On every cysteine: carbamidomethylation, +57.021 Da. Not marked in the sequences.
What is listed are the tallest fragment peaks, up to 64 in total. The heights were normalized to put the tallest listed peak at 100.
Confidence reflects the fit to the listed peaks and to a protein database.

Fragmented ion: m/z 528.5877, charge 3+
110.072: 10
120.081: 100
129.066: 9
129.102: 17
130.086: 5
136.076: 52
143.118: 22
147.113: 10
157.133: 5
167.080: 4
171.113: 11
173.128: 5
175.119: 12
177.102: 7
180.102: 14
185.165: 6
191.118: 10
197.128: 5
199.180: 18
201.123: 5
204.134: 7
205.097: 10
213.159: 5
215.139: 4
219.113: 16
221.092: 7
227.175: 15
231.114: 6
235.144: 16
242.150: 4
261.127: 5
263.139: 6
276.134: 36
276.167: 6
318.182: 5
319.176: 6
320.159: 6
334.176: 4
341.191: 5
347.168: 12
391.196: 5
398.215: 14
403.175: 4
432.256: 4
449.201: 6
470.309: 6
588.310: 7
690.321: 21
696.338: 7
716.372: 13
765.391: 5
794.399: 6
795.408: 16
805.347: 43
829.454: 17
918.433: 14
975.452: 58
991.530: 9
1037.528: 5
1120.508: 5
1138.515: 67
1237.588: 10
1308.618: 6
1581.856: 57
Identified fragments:
m/z 147.113: y(1)
m/z 204.134: y(2)
m/z 341.191: y(3)
m/z 398.215: y(4)
m/z 690.321: y(6)
m/z 805.347: y(7)
m/z 403.175: y(7)++
m/z 918.433: y(8)
m/z 975.452: y(9)
m/z 1138.515: y(10)
m/z 1237.588: y(11)
m/z 1308.618: y(12)
m/z 129.066: b(2)
m/z 276.134: b(3)
m/z 347.168: b(4)
m/z 129.102: y(1)-H2O
m/z 130.086: y(1)-NH3
m/z 1120.508: y(10)-H2O
m/z 319.176: a(4)
m/z 143.118: internal AV-CO
m/z 171.113: internal AV
m/z 177.102: internal GF-CO
m/z 191.118: internal FA-CO
m/z 205.097: internal GF
m/z 219.113: internal FA
m/z 221.092: internal YG
m/z 235.144: internal VY-CO
m/z 263.139: internal VY
m/z 318.182: internal FAV
m/z 320.159: internal VYG
m/z 334.176: internal AVY
m/z 391.196: internal AVYG
m/z 449.201: internal YGID
m/z 110.072: Imm-H
m/z 120.081: Imm-F
m/z 136.076: Imm-Y
Peptide: AGFAVYGIDYEGHGK
Certainty: almost certain
Mods: none | Elemental formula: C73H102N18O22 | Precursor mass error: -0.2 ppm | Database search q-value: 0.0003 | Measured neutral mass: 1582.741 Da | Residues the ladder does not order: A1-G2, Y10-E11

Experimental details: Source species: Arabidopsis thaliana. The sample: strain: Col-0; material: root; treatment: biotin 150 µM, 1 h; extract: streptavidin pull-down of biotinylated proteins. Peptides were generated by digestion with trypsin. Measured on Q Exactive HF. The software merged each recognised isotope cluster into one peak at charge 1.